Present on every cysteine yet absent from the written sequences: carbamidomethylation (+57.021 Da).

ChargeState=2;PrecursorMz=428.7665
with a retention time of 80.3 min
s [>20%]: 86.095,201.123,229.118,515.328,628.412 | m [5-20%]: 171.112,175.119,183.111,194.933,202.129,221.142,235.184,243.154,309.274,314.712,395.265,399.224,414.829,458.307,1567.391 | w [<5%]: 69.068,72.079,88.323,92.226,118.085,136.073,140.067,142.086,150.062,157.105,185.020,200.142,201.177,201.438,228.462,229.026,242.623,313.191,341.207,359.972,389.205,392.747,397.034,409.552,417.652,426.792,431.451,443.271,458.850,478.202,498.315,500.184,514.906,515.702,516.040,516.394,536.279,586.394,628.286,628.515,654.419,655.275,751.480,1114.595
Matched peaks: 175.119 (y1 +R); 458.307 (y4 +GLL); 515.328 (y5 +G); 628.412 (y6 +L); 314.712 (y6++); 229.118 (b2 +DI); 399.224 (b4 +LG); 221.142 (y4-NH3++); 201.123 (a2); 171.112 (int(LG)); 86.095 (immonium L/I)
Top candidate: DILGGLLR (confidence 90%)
Mods: none | Molecular formula: C38H69N11O11 | Precursor mass error: +0.8 ppm | Intensity explained: 65% | Backbone bonds with an ion: 4 of 7 | Organism: Haloferax mediterranei

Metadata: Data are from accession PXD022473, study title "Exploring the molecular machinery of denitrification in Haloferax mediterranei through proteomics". The origin of the sample is Haloferax mediterranei ATCC 33500. Proteins were subjected to digestion with trypsin. Spectra were acquired by CID fragmentation.